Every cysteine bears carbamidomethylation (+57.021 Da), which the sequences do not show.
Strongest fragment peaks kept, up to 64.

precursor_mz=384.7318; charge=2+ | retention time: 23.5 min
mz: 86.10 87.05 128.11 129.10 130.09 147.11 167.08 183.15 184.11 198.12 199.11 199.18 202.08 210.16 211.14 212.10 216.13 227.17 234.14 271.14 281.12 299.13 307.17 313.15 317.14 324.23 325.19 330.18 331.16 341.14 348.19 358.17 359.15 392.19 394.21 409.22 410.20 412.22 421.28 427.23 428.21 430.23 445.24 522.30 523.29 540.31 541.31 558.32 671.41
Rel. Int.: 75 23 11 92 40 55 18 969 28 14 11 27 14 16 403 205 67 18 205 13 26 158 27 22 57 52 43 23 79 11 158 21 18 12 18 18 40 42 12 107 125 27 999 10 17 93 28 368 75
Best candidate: PILPNSK - 99%
Mods: none; Formula: C35H61N9O10; Calculated mass: 767.4541 Da; Precursor error: -6.6 ppm; Bond coverage: 6 of 6; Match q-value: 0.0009; Organism: Flavobacterium johnsoniae
Peaks accounted for: 86.10 is imm. L/I, 87.05 is imm. N, 129.10 is y1-H2O, 130.09 is y1-NH3, 147.11 is y1, 183.15 is a2, 184.11 is internal-PN-CO, 199.18 is internal-IL-CO, 202.08 is internal-NS, 211.14 is b2, 212.10 is internal-PN, 216.13 is y2-H2O, 227.17 is internal-IL, 234.14 is y2, 281.12 is internal-PNS-H2O, 299.13 is internal-PNS, 324.23 is b3, 325.19 is internal-LPN, 330.18 is y3-H2O, 331.16 is y3-NH3, 348.19 is y3, 412.22 is internal-LPNS, 421.28 is b4, 427.23 is y4-H2O, 428.21 is y4-NH3, 445.24 is y4, 540.31 is y5-H2O, 558.32 is y5, 671.41 is y6

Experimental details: Biological source: Flavobacterium johnsoniae UW101. The sample: strain: UW101; material: soluble fraction; extract: SDS-PAGE gel bands, trypsin digest. The protease here was trypsin. MS/MS acquired on Orbitrap Fusion Lumos.